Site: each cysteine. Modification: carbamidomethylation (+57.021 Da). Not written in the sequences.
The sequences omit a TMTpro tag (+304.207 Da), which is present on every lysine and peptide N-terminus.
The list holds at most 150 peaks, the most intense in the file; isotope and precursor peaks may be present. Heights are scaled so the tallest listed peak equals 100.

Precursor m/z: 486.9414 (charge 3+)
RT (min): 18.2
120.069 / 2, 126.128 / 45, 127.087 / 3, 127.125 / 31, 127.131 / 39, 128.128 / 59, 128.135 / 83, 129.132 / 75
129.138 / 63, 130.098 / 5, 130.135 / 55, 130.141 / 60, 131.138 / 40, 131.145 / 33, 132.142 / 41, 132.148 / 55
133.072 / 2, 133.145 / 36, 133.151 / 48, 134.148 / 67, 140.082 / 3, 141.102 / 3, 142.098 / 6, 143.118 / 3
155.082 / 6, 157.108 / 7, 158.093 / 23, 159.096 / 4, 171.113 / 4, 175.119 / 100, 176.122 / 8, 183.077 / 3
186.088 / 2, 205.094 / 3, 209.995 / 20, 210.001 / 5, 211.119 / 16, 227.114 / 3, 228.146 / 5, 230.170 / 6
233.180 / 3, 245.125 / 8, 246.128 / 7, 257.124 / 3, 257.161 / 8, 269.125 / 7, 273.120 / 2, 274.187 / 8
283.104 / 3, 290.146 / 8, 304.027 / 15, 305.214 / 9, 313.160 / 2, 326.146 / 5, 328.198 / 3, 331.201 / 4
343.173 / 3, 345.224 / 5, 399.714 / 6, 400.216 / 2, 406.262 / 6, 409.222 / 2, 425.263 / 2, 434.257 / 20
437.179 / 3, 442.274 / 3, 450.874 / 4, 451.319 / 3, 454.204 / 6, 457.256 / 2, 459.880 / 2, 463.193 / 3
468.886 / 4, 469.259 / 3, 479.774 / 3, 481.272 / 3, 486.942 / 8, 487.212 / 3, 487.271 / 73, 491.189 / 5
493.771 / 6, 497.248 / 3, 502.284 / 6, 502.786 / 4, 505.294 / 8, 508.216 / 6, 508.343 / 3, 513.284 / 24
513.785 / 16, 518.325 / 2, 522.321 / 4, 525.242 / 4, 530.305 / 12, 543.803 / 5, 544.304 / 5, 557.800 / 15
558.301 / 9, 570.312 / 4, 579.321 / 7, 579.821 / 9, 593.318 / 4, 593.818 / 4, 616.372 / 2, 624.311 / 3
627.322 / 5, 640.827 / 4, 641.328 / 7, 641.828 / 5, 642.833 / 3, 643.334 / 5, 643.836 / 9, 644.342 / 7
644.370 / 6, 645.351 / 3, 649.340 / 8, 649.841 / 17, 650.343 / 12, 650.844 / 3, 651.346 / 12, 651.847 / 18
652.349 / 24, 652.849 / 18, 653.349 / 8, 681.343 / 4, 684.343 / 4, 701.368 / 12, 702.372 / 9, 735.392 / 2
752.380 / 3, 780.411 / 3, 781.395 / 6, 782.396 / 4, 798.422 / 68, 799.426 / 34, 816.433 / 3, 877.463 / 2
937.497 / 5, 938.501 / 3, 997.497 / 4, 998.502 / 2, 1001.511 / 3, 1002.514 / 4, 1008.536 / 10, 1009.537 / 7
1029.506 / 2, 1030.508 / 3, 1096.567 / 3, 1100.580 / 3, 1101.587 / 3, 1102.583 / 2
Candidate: EARPGNGQAVR [near certain, 99%]
Mods: only the fixed ones | Elemental formula: C54[13C]7H104N20[15N]2O19 | Calculated monoisotopic mass: 1457.8024 Da | Mass error: +0.0 ppm | Intensity explained: 73% | Backbone bonds with an ion: 9 of 10 | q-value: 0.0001 | Source protein: Putative protein-lysine deacylase ABHD14B (Abhd14b, Q6DGG1) | Position in protein: 22-32 | Neutral mass: 1457.802 Da | Order not fixed by the main ion series: G5-N6
Fragment matches: 126.128: reporter, 127.087: int PG-CO, 127.125: reporter, 127.131: reporter, 128.128: reporter, 128.135: reporter, 129.132: reporter, 129.138: reporter, 130.135: reporter, 130.141: reporter, 131.138: reporter, 131.145: reporter, 132.142: reporter, 132.148: reporter, 133.145: reporter, 133.151: reporter, 134.148: reporter, 143.118: int AV-CO, 155.082: int PG, 157.108: y1-H2O, 158.093: y1-NH3, 159.096: y1-NH3 isotope, 171.113: int AV, 175.119: y1, 176.122: y1 isotope, 186.088: int GQ, 228.146: int AR, 257.124: int GQA, 257.161: y2-NH3, 269.125: int PGN, 274.187: y2, 305.214: intact tag, 326.146: int PGNG, 328.198: y3-NH3, 331.201: b3 2+, 345.224: y3, 399.714: y8 2+, 400.216: y8 2+ isotope, 406.262: a1, 434.257: b1, 454.204: int PGNGQ, 486.942: p 3+, 493.771: b7 2+, 505.294: b2, 513.284: y10 2+, 513.785: y10 2+ isotope, 525.242: int PGNGQA, 530.305: y5, 557.800: b8 2+, 558.301: b8 2+ isotope, 593.318: b9 2+, 593.818: b9 2+ isotope, 627.322: y6-NH3, 644.370: b3-NH3, 684.343: y7-NH3, 701.368: y7, 702.372: y7 isotope, 781.395: y8-NH3, 782.396: y8-NH3 isotope, 798.422: y8, 799.426: y8 isotope, 937.497: y9-NH3, 938.501: y9-NH3 isotope, 1008.536: y10-NH3, 1009.537: y10-NH3 isotope

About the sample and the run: In terms of species, the sample is from Rattus norvegicus. Conditions of this sample: strain: Wistar (RjHan:WI), male; material: liver; fraction: 2. Protease used: trypsin. Fragmentation: HCD; instrument: Q Exactive HF.